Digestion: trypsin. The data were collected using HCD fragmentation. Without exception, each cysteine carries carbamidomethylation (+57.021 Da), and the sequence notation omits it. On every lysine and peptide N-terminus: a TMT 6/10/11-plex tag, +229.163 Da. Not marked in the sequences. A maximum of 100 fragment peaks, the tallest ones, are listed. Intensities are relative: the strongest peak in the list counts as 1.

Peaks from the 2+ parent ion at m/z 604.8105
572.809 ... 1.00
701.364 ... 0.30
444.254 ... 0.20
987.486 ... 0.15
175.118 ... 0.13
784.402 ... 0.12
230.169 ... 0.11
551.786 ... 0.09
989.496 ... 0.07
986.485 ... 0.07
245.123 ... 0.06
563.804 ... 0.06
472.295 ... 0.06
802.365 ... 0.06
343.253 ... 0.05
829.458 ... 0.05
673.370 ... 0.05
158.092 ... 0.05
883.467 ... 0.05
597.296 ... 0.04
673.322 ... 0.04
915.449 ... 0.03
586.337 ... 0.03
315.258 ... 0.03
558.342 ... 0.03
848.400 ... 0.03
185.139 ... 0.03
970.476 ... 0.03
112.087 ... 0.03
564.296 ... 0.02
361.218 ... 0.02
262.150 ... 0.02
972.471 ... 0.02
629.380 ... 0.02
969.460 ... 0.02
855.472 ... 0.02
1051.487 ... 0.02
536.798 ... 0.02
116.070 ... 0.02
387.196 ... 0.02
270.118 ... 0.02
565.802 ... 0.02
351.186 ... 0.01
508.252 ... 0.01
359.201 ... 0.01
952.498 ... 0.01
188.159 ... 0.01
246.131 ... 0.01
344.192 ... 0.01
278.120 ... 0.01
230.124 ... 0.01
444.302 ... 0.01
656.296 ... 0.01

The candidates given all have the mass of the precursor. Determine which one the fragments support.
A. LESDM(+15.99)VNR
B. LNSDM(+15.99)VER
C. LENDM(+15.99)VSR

(C)
b and y ions matched: 3 for A, 2 for B and 9 for C.

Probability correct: 99%
Assignments: 175.118 -> y_1, 262.150 -> y_2, 361.218 -> y_3, 508.252 -> y_4, 343.253 -> b_1, 472.295 -> b_2, 586.337 -> b_3, 701.364 -> b_4, 848.400 -> b_5, 158.092 -> y_1-NH3, 245.123 -> y_2-NH3, 344.192 -> y_3-NH3, 444.254 -> y_4-CH4SO, 673.322 -> y_6-CH4SO, 802.365 -> y_7-CH4SO, 784.402 -> b_5-CH4SO, 883.467 -> b_6-CH4SO, 315.258 -> a_1, 444.302 -> a_2, 558.342 -> a_3, 673.370 -> a_4, 572.809 -> precursor-CH4SO(2+), 112.087 -> imm. R-NH3, 230.169 -> whole tag